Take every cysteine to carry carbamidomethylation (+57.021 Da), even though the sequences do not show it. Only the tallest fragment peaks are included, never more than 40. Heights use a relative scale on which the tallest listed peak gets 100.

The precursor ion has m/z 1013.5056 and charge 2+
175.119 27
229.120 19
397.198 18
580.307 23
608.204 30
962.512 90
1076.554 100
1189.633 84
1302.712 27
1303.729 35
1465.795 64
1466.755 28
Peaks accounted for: 175.119 y1 | 580.307 y4 | 962.512 y7 | 1076.554 y8 | 1189.633 y9 | 1302.712 y10 | 1465.795 y11 | 229.120 b2
Interpretation: VENSMYIINPWVYLER (99%)
Chemical formula: C94H140N22O26S
Monoisotopic mass: 2025.0030 Da
Mass error: -3.1 ppm
Intensity explained: 80%
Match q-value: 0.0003
From protein: Protein LEG1 homolog (LEG1, Q6P5S2)
Species: Homo sapiens
Residues the ladder does not order: V1-E2, N3-M5, P10-V12, Y13-E15

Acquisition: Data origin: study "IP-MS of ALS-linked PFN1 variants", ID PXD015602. Organism(s): Homo sapiens. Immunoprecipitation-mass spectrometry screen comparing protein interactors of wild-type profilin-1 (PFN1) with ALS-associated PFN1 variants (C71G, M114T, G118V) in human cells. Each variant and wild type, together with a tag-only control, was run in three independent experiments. The sample: extract: immunoprecipitation of PFN1. Proteolysis was carried out with trypsin. Peptides were fragmented with HCD and the spectra were recorded on Q Exactive.